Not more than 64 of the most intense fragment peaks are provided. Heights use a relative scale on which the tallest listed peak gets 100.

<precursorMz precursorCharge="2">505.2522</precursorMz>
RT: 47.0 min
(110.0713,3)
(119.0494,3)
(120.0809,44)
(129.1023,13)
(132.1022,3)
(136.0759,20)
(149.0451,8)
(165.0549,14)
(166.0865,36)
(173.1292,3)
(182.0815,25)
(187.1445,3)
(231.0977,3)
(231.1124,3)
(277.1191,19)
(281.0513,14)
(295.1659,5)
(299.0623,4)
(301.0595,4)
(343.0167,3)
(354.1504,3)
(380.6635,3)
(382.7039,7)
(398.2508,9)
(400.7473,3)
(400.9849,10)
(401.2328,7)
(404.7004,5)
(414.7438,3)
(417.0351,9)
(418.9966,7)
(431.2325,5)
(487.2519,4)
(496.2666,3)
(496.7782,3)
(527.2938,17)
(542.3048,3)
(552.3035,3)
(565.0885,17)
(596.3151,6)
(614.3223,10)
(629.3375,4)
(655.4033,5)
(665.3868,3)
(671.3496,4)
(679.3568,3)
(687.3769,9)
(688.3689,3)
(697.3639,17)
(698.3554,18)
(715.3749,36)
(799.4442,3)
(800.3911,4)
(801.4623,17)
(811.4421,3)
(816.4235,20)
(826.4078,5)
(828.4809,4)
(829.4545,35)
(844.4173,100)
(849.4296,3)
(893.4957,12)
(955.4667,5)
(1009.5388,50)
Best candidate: RQLESTEF 99%
Modifications: none | Elemental formula: C43H68N12O16 | Measured neutral mass: 1008.490 Da | Order taken from the database: R1-L3
Assignments: b7 at 844.4173, imm F at 120.0809, y1 at 166.0865, b6 at 715.3749, a7 at 816.4235, y2-H2O at 277.1191, b4 at 527.2938, b6-H2O at 697.3639, b5 at 614.3223, a6 at 687.3769, b3 at 398.2508, b5-H2O at 596.3151, b7-H2O at 826.4078, int. TE at 231.0977

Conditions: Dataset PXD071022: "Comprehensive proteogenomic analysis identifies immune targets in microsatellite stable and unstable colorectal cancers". The sample material stems from Homo sapiens. The sample: material: primary tumor tissue (colon); clinical group: colorectal adenocarcinoma; extract: HLA class I peptides (W6/32 immunoprecipitation). Protease treatment was omitted before the peptides were measured. The measurements were made on Orbitrap Ascend.